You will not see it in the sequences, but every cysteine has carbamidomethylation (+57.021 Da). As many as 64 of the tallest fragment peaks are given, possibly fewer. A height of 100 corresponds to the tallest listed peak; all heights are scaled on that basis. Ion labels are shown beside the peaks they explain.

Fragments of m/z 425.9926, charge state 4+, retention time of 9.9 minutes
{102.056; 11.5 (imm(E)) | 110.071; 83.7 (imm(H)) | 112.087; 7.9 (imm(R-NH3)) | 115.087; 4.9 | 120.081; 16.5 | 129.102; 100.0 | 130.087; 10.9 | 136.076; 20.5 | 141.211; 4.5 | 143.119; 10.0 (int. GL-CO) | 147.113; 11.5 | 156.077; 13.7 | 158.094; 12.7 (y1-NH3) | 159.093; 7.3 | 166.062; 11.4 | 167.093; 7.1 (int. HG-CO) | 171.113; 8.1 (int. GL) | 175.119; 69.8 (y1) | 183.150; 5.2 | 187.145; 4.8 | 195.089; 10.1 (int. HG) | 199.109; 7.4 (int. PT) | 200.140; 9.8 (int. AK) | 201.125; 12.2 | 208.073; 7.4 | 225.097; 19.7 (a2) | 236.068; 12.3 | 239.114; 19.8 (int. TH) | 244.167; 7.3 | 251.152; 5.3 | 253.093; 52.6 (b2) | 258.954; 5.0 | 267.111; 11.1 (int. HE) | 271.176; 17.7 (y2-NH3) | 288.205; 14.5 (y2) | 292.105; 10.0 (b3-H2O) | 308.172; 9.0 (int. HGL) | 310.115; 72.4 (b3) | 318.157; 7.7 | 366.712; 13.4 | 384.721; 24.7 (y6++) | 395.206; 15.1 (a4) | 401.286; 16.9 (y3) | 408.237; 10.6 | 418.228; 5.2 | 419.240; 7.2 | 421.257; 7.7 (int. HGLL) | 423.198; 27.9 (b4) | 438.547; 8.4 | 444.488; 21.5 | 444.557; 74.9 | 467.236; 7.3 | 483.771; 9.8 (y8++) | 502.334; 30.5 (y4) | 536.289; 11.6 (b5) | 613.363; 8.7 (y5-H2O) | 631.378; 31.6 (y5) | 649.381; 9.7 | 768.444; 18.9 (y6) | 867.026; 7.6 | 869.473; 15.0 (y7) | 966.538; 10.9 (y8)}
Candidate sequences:
1) DHGLLAKPTHETIIR (very strong)
Mods: none
Chemical formula: C75H125N23O22
Calculated monoisotopic mass: 1699.9370 Da
Mass error: +2.5 ppm
Share of listed intensity explained: 62%

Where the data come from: Species in the dataset: Rattus norvegicus and Clonorchis sinensis. Conditions of this sample: time: adult stage. Enzyme used for proteolysis: trypsin. Run on LTQ Orbitrap Elite.